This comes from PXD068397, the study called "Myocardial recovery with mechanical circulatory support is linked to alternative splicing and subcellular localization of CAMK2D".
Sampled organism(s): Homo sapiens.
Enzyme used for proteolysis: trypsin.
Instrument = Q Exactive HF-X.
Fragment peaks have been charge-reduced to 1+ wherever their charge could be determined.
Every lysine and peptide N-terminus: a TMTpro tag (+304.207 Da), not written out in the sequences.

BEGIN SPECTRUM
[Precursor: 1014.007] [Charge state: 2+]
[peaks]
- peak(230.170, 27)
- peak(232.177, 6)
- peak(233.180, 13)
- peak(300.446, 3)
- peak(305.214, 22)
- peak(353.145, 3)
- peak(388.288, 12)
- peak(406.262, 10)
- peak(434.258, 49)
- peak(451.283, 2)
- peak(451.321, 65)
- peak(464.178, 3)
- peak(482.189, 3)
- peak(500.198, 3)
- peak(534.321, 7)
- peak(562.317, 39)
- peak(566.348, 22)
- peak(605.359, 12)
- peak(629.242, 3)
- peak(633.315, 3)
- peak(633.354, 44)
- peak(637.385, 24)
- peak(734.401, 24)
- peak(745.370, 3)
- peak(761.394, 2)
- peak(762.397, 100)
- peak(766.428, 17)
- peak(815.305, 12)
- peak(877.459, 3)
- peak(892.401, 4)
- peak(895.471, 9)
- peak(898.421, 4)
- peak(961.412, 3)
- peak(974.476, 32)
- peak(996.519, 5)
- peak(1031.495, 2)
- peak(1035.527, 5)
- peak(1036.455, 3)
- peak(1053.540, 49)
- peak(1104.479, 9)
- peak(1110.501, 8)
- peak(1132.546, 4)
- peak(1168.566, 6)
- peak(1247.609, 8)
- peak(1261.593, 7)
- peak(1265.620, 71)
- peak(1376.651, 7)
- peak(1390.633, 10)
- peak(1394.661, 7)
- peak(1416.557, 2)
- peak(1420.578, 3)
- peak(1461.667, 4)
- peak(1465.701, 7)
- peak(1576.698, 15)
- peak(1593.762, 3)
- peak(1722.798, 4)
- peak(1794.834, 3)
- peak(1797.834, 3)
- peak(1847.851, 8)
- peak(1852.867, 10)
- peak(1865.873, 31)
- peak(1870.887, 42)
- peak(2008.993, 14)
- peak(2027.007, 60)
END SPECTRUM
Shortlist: {"EQAEPDGTEEADK": "99%"}
Modifications: only the fixed ones; Formula: C72[13C]14H137N17[15N]4O34; Monoisotopic mass: 2025.9988 Da; Share of listed intensity explained: 76%; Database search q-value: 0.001; Source protein: Myosin-7 (MYH7, P12883); Position in protein: 371-383; Measured neutral mass: 2025.999 Da
Labelled peaks: 762.397 [b4]; 1265.620 [y9]; 451.321 [y1]; 2027.007 [p]; 1053.540 [y7]; 434.258 [b1]; 633.354 [b3]; 562.317 [b2]; 974.476 [b6]; 734.401 [a4]; 637.385 [y3]; 566.348 [y2]; 305.214 [intact tag]; 766.428 [y4]; 1576.698 [b12]; 605.359 [a3]; 406.262 [a1]; 1390.633 [b10]; 895.471 [y5]; 1247.609 [y9-H2O]; 1465.701 [y11]; 1394.661 [y10]; 1376.651 [y10-H2O]; 534.321 [a2]; 1261.593 [b9]; 1168.566 [y8]; 996.519 [y6]; 1035.527 [y7-H2O]; 1132.546 [b8]; 1461.667 [b11]; 629.242 [PDGTEE internal]; 500.198 [PDGTE internal]; 1593.762 [y12]; 633.315 [y9^2+]; 745.370 [b4-NH3]; 877.459 [y5-H2O]; 1031.495 [b7]